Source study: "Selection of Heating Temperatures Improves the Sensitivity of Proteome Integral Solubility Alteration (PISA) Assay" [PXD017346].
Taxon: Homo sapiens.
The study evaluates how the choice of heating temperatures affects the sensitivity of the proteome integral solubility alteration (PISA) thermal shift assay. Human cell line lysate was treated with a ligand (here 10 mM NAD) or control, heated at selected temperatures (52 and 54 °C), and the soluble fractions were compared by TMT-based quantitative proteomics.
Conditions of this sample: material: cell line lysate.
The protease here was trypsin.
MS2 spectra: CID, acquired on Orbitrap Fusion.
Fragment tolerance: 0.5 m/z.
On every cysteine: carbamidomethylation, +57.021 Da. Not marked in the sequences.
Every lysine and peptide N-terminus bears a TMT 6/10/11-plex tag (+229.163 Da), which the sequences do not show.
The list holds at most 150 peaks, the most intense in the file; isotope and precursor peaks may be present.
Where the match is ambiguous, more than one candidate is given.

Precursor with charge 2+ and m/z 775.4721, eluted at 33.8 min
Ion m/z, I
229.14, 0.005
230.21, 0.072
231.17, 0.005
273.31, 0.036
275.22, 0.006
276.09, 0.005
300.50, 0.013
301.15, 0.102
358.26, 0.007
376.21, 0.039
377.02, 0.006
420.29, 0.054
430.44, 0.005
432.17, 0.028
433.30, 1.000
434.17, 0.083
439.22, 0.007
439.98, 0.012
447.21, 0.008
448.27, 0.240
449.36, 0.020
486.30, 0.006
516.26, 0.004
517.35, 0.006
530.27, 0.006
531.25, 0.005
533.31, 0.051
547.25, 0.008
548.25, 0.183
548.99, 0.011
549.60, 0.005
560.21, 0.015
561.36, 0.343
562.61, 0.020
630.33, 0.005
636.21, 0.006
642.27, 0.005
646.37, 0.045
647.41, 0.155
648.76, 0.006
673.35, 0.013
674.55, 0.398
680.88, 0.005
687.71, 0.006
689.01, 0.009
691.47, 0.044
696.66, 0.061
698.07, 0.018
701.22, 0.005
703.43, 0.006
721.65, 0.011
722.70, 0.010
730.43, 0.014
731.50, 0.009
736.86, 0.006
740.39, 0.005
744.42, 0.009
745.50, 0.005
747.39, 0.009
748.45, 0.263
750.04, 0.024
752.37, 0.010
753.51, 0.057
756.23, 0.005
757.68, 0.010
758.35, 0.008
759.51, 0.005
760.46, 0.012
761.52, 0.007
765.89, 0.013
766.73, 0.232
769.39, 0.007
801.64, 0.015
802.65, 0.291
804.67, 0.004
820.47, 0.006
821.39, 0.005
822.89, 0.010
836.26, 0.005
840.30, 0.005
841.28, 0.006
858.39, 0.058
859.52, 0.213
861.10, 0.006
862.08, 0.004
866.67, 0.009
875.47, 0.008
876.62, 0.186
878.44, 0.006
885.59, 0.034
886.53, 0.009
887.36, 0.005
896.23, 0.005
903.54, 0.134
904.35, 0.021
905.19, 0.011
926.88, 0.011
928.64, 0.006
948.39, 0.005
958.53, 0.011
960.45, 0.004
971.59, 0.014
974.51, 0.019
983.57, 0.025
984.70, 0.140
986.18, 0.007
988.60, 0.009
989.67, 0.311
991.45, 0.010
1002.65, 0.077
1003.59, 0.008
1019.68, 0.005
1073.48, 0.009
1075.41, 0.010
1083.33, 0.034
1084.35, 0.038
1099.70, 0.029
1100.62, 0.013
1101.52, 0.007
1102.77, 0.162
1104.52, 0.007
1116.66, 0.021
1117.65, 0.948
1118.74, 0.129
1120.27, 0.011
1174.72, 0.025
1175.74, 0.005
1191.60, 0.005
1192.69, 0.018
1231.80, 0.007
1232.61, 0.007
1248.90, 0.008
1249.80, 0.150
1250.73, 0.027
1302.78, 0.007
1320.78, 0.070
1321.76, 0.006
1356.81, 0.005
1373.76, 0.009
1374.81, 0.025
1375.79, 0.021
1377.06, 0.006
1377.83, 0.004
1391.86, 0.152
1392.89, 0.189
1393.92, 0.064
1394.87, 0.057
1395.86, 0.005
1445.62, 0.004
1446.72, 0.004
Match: AFLLQTVDGK (99%)
Chemical formula: C66[13C]8H122N14[15N]2O19; Calculated mass: 1548.9281 Da; Mass error: +1.0 ppm; Bonds covered: 9 of 9; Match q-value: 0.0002; Source protein: M-phase inducer phosphatase 2 (CDC25B, P30305); Observed mass: 1548.930 Da; Order taken from the database: none
Fragment ions:
| m/z | ion |
|---|---|
| 376.21 | y1 |
| 433.30 | y2 |
| 548.25 | y3 |
| 647.41 | y4 |
| 748.45 | y5 |
| 876.62 | y6 |
| 989.67 | y7 |
| 1102.77 | y8 |
| 1249.80 | y9 |
| 301.15 | b1 |
| 448.27 | b2 |
| 561.36 | b3 |
| 674.55 | b4 |
| 802.65 | b5 |
| 903.54 | b6 |
| 1002.65 | b7 |
| 1117.65 | b8 |
| 1174.72 | b9 |
| 859.52 | y6-NH3 |
| 885.59 | b6-H2O |
| 984.70 | b7-H2O |
| 1099.70 | b8-H2O |
| 273.31 | a1 |
| 420.29 | a2 |
| 533.31 | a3 |
| 646.37 | a4 |
| 766.73 | prec-H2O²⁺ |
| 377.02 | y1 13C |
| 434.17 | y2 13C |
| 449.36 | b2 13C |
| 904.35 | b6 13C |
| 1003.59 | b7 13C |
| 1118.74 | b8 13C |
| 1175.74 | b9 13C |
| 1250.73 | y9 13C |